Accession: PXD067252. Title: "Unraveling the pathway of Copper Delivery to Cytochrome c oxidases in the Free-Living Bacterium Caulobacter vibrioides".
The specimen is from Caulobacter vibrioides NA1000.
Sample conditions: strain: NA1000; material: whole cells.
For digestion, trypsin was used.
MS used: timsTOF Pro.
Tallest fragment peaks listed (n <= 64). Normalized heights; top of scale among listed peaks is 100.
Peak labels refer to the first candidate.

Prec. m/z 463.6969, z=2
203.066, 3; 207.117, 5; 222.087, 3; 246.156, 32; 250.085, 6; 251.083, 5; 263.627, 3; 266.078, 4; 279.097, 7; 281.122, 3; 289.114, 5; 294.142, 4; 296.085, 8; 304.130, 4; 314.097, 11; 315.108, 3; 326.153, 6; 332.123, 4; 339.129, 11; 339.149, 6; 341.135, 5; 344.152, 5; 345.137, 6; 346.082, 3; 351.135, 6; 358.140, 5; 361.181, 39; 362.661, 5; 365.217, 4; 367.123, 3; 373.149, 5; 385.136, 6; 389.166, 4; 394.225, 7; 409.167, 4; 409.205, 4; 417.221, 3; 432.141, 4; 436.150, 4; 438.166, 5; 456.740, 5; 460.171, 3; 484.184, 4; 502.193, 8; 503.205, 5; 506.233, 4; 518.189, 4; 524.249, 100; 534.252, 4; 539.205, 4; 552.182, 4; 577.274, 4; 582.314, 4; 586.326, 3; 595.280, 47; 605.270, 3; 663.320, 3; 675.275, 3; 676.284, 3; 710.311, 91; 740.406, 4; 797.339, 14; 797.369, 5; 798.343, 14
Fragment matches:
* 203.066 = internal-SD
* 246.156 = y2
* 279.097 = internal-YD
* 314.097 = b3-H2O
* 344.152 = y3-NH3
* 361.181 = y3
* 385.136 = b4-H2O
* 506.233 = y4-H2O
* 524.249 = y4
* 577.274 = y5-H2O
* 595.280 = y5
* 710.311 = y6
* 797.339 = y7
First choice: ESDAYDAR, probability 99%
Elemental formula: C37H55N11O17
Monoisotopic mass: 925.3777 Da
Error: +1.6 ppm
Explained intensity: 60%
Cleavages seen: 6 of 7
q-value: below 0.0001
Source protein: Lipoprotein (CCNA_01344, A0A0H3C7V0)
Residues the ladder does not order: A7-R8